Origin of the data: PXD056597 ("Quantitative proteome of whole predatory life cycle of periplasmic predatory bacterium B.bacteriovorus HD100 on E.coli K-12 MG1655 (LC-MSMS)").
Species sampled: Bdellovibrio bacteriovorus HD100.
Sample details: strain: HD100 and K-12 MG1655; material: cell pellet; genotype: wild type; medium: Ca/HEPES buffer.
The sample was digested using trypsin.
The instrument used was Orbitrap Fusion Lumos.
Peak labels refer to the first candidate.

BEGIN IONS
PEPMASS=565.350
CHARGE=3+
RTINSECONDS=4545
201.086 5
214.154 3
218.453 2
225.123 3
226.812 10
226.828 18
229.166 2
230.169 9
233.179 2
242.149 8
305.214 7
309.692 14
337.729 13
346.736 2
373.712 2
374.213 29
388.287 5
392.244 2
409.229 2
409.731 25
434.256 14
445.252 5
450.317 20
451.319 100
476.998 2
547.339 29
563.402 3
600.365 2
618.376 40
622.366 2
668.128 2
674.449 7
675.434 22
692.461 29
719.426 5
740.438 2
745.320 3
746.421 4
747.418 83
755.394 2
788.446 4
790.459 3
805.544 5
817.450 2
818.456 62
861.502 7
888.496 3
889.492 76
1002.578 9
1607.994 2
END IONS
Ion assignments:
ion	m/z
y1	451.319
y3	692.461
y3++	346.736
y4	805.544
b1	434.256
b2	547.339
b3	618.376
b4	747.418
b5	818.456
b6	889.492
b7	1002.578
y3-H2O	674.449
y3-NH3	675.434
b3-H2O	600.365
a4	719.426
a5	790.459
a6	861.502
internal AE	201.086
internal IQ-CO	214.154
internal IQ	242.149
cleaved tag	305.214
Ranking:
#1 (+304.21)-ELAEAAIQLK(+304.21), probability 99%
Modifications: a TMTpro tag on the N-terminus and a TMTpro tag on K10
Intensity explained: 73%
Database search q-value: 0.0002
Taxon: Bdellovibrio bacteriovorus
Precursor neutral mass: 1693.028 Da